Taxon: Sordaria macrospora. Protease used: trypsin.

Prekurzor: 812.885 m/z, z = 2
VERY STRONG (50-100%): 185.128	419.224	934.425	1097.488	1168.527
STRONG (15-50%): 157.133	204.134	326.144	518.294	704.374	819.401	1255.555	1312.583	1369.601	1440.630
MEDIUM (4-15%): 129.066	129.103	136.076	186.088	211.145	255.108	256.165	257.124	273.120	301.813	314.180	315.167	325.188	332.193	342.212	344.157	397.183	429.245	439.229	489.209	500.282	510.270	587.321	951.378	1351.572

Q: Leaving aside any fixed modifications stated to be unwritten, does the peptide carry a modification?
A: No, none.

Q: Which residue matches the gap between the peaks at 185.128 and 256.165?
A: Measured gap 71.037 versus residue mass 71.037: a match to alanine (A).

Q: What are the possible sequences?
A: LAAGGSAYDDWVSQGK (99%)

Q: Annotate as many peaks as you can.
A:
ion	m/z
y2+ +GK	204.134
y3+ +Q	332.193
y4+ +S	419.224
y5+ +V	518.294
y6+ +W	704.374
y7+ +D	819.401
y8+ +D	934.425
y9+ +Y	1097.488
y10+ +A	1168.527
y11+ +S	1255.555
y12+ +G	1312.583
y13+ +G	1369.601
y14+ +A	1440.630
b2+ +LA	185.128
b3+ +A	256.165
y1-H2O+	129.103
y3-H2O+	314.180
y3-NH3+	315.167
y5-H2O+	500.282
b6-H2O+	439.229
b7-H2O+	510.270
a2+	157.133
internal-AG	129.066
internal-QG	186.088
internal-SQG-H2O	255.108
internal-AAGG	257.124
internal-SQG	273.120
Imm-Y	136.076

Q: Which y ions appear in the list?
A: y2, y3, y4, y5, y6, y7, y8, y9, y10, y11, y12, y13 and y14.

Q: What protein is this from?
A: Ubiquitin carboxyl-terminal hydrolase (SMACR_02561, A0A8S8ZF61), residues 296 to 311.

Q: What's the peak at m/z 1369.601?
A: The ion at m/z 1369.601 is y13+, corresponding to the last 13 residues (GGSAYDDWVSQGK), charge 1+.

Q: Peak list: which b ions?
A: b2 and b3.